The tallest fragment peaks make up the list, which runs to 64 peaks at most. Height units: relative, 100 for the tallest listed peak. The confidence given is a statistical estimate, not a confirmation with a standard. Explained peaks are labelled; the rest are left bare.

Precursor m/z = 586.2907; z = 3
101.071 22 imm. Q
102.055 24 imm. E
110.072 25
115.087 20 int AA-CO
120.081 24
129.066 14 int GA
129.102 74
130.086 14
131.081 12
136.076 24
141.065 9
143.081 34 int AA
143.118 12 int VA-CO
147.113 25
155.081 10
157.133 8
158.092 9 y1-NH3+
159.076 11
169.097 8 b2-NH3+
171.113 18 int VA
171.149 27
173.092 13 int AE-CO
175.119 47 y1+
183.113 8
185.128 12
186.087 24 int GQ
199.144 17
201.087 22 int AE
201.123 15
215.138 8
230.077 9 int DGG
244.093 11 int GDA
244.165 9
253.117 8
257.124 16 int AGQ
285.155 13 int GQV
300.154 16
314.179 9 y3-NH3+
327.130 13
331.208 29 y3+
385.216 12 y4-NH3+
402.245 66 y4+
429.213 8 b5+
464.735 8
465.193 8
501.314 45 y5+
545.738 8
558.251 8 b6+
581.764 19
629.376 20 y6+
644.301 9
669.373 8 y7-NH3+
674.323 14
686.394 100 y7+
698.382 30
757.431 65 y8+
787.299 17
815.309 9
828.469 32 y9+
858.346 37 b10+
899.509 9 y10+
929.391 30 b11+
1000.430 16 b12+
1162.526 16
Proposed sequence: GKGDAEDGGAAAAGQVAGVR (confidence 0.98)
Calculated monoisotopic mass: 1755.8500 Da
Precursor mass error: +0.2 ppm
Matched intensity: 61%
Backbone bonds with an ion: 11 of 19
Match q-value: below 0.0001
Protein: U5 small nuclear ribonucleoprotein 200 kDa helicase (Brr2, Q9VUV9)
Species: Drosophila melanogaster
Stretches of unproven order: G1-A5, D7-A10, G18-V19

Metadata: In terms of species, the sample is from Drosophila melanogaster. Enzyme: trypsin. MS/MS on Q Exactive, fragmentation by HCD.